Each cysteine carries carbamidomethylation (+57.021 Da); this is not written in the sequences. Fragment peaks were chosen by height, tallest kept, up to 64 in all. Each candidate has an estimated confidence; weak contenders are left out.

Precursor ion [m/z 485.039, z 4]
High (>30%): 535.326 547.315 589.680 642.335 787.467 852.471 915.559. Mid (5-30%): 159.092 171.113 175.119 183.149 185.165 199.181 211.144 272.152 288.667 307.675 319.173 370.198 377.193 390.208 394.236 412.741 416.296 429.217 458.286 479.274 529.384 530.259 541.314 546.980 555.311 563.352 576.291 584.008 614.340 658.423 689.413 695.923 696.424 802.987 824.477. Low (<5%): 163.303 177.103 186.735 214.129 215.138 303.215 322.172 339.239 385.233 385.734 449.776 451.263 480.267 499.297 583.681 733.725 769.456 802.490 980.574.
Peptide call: GLYGRPPAPIKEEIIRK
Confidence in the match: 99%
Alternatives: none found
Modifications: none
Formula: C89H149N25O23
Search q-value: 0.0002
Source protein: Oxaloacetate decarboxylase alpha chain (oadA, O67544)
Position in protein: 372-388
Protein's organism: Aquifex aeolicus
Residues whose order the peaks leave open: G1-L2, G4-R5, P6-A8, P9-I10, R16-K17
Peak annotations: y15+++ at 589.680 | y6 at 787.467 | y14+++ at 535.326 | y7 at 915.559 | y5 at 658.423 | y7++ at 458.286 | y9++ at 563.352 | b2 at 171.113 | internal YGR at 377.193 | y6++ at 394.236 | internal PI-CO at 183.149 | y12++ M+1 at 696.424 | y12++ at 695.923 | y4 at 529.384 | y14++ M+1 at 802.987 | internal PI at 211.144 | y3 at 416.296 | y14++ at 802.490 | y2 at 303.215 | y6-H2O++ at 385.233 | y7-NH3++ at 449.776 | internal PIK at 339.239 | y6-H2O at 769.456 | internal GR at 214.129

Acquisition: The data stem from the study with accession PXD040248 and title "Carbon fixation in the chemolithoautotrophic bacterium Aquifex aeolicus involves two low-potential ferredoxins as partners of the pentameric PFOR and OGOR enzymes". The biological source of the sample is Aquifex aeolicus. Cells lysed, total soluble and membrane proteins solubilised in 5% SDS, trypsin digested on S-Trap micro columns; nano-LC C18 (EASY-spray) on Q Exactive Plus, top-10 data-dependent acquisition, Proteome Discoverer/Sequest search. Sample details: strain: VF5; material: cells; medium: SME mineral medium with H2/CO2 and thiosulfate; time: late exponential phase; extract: soluble fraction. Proteins were subjected to digestion with trypsin. Ion dissociation was performed by HCD.